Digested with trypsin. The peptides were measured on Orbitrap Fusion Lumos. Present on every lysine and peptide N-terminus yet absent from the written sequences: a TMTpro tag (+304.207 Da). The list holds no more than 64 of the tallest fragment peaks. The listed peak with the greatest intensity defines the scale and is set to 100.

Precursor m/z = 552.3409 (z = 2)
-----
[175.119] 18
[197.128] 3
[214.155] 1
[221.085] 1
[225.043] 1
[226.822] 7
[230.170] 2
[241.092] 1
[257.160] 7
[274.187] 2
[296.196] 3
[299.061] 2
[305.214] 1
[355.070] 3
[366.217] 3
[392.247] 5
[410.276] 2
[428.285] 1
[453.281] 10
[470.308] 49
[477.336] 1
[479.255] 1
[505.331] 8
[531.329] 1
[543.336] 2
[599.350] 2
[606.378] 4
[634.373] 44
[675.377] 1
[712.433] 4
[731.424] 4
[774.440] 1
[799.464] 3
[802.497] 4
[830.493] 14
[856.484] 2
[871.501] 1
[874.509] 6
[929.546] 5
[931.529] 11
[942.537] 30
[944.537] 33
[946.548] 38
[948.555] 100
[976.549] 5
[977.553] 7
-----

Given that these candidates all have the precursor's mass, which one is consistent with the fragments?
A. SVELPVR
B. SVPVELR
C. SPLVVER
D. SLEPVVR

Answer: D
b and y ion matches: 6 for A, 4 for B, 4 for C and 10 for D.

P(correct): 99%
Assignments:
175.119,y1
257.160,y2-NH3
274.187,y2
296.196,int. PVV
305.214,tag ion
392.247,b1
453.281,y4-NH3
470.308,y4
477.336,a2
505.331,b2
543.336,p-H2O^2
599.350,y5
606.378,a3
634.373,b3
712.433,y6
731.424,b4
802.497,a5
830.493,b5